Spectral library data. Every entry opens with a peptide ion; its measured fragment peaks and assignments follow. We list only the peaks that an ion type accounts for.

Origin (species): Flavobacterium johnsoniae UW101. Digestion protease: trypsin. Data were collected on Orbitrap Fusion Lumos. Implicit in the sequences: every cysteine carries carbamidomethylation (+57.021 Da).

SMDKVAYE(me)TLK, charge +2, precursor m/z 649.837
129.102 (83) "y(1)-H2O"
130.086 (17) "y(1)-NH3"
136.076 (8) "Imm-Y"
147.113 (40) "y(1)"
191.085 (56) "a(2)"
219.080 (24) "b(2)"
244.130 (44) "DK internal"
260.197 (22) "y(2)"
334.107 (20) "b(3)"
343.198 (9) "DKV internal"
361.245 (25) "y(3)"
462.203 (11) "b(4)"
479.214 (8) "AYE(me)T internal"
483.288 (7) "y(8)^2"
504.303 (18) "y(4)"
533.277 (7) "a(5)"
540.801 (10) "y(9)^2"
543.259 (16) "b(5)-H2O"
561.271 (31) "b(5)"
632.308 (12) "b(6)"
640.830 (6) "parent-H2O^2"
667.367 (24) "y(5)"
738.403 (100) "y(6)"
795.371 (12) "b(7)"
819.462 (8) "y(7)-H2O"
837.471 (89) "y(7)"
938.428 (11) "b(8)"
965.565 (26) "y(8)"
1021.465 (9) "b(9)-H2O"
1039.474 (10) "b(9)"
1080.592 (52) "y(9)"
1152.558 (7) "b(10)"
Estimated confidence: strong, 90%